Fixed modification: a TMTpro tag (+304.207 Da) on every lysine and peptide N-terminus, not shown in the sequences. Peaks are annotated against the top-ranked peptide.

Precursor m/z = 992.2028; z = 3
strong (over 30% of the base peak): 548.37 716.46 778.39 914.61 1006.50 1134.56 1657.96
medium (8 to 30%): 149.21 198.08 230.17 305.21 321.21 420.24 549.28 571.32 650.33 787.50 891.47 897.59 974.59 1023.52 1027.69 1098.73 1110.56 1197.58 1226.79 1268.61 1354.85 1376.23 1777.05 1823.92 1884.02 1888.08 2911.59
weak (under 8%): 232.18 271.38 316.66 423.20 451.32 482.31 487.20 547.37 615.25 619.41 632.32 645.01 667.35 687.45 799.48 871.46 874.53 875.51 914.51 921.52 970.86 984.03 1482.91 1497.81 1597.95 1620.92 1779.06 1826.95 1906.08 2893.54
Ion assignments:
y1 +K 451.32
y2 +P 548.37
y5 +PIR 914.61
y6 +L 1027.69
y7 +A 1098.73
y8 +Q 1226.79
y9 +Q 1354.85
y10 +Q 1482.91
b1 +D 420.24
b2 +E 549.28
b3 +T 650.33
b4 +Q 778.39
b5 +L 891.47
b6 +D 1006.50
b7 +Q 1134.56
y3-NH3 687.45
y5-NH3 897.59
y13-CH4SO 1777.05
b3-H2O 632.32
int QPM(+15.99)N 487.20
int PM(+15.99)NQQ 615.25
intact tag 305.21
Peptide call: DETQLDQPM(+15.99)NQQQALPIRPK
Probability: 99%
Monoisotopic mass: 2973.5839 Da
Precursor mass error: +0.9 ppm
Share of listed intensity explained: 53%
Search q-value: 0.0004

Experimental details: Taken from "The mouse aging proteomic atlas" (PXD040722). Sample origin: Mus musculus. Sample details: strain: C57BL/6J; genotype: wild type; mixed in run: ages 6, 15, 24 and 30 months. The sample was digested using trypsin. Spectra were acquired on Orbitrap Fusion Lumos.